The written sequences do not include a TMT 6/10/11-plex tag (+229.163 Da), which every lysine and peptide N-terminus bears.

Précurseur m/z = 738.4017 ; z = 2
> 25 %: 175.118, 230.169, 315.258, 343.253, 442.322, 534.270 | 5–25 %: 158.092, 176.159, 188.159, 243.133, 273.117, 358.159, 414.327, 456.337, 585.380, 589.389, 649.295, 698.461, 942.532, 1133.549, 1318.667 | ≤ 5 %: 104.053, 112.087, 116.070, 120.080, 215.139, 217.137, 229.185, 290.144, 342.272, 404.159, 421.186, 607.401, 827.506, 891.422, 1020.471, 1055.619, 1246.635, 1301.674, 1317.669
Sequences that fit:
#1 ILELEDLMDR (90%)
Modified residues: only the fixed ones
Explained intensity: 83%
Bonds covered: 9 of 9
Residues whose order the peaks leave open: none
Fragment assignments: immonium M at 104.05, immonium R-NH3 at 112.09, y1-NH3+ at 158.09, y1+ at 175.12, int. LE-CO at 215.14, whole tag at 230.17, int. LE at 243.13, y2-NH3+ at 273.12, y2+ at 290.14, a1+ at 315.26, b1+ at 343.25, int. LED at 358.16, y3-NH3+ at 404.16, y3+ at 421.19, b2+ at 456.34, y4+ at 534.27, b3+ at 585.38, y5+ at 649.30, b4+ at 698.46, b5+ at 827.51, y7+ at 891.42, b6+ at 942.53, y8+ at 1020.47, b7+ at 1055.62, y9+ at 1133.55, b9+ at 1301.67

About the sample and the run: Digestion enzyme: trypsin. Fragmentation: HCD.